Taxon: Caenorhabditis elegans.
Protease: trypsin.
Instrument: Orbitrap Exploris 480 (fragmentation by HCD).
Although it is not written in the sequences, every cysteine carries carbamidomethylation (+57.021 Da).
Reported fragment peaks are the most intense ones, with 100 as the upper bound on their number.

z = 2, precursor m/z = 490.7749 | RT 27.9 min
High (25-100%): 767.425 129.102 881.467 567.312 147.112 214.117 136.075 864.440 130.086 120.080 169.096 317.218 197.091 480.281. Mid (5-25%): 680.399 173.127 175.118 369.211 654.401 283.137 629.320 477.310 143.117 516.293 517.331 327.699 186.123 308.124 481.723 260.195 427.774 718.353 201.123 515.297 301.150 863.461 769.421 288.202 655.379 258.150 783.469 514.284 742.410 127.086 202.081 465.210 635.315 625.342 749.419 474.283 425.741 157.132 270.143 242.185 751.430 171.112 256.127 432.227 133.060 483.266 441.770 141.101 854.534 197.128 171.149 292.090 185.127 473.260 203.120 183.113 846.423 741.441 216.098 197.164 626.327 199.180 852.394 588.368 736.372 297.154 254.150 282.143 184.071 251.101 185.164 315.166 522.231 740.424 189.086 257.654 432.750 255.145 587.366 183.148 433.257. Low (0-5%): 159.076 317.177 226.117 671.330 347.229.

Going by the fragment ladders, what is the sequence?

The uncharged mass of the precursor at m/z 490.7749 (2+) is 979.535 Da.

y series read C-terminus first; origin at water plus a proton (19.018):
y1 147.112: +128.094 = K
y2 260.195: +113.083 = L/I
y3 317.218: +57.023 = G
y4 480.281: +163.063 = Y
y5 567.312: +87.031 = S
y6 680.399: +113.087 = L/I
y7 767.425: +87.026 = S
y8 881.467: +114.042 = N
From the last y ion up to MH+: 99.08 = V

Reading the b ions from the N-terminus, with a proton (1.007) as the start:
b2 214.117: +213.110 = a mass that would fit G + R, or N + V
b3 301.150: +87.033 = S

Assigned peptide VNSLSYGLK, theoretical mass 979.534 Da. Note that the steps do not separate L from I.

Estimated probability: 99%
Ion assignments:
767.425,y7
129.102,y1-H2O
881.467,y8
567.312,y5
147.112,y1
214.117,b2
136.075,Imm-Y
864.440,y8-NH3
130.086,y1-NH3
317.218,y3
197.091,b2-NH3
480.281,y4
680.399,y6
173.127,SL-CO internal
283.137,b3-H2O
143.117,GL-CO internal
186.123,a2
308.124,SYG internal
260.195,y2
201.123,SL internal
301.150,b3
863.461,y8-H2O
202.081,NS internal
749.419,y7-H2O
242.185,y2-H2O
171.112,GL internal
432.227,y8-H2O^2
183.113,SL-H2O internal
297.154,NSL-H2O internal
184.071,NS-H2O internal
251.101,SY internal
315.166,NSL internal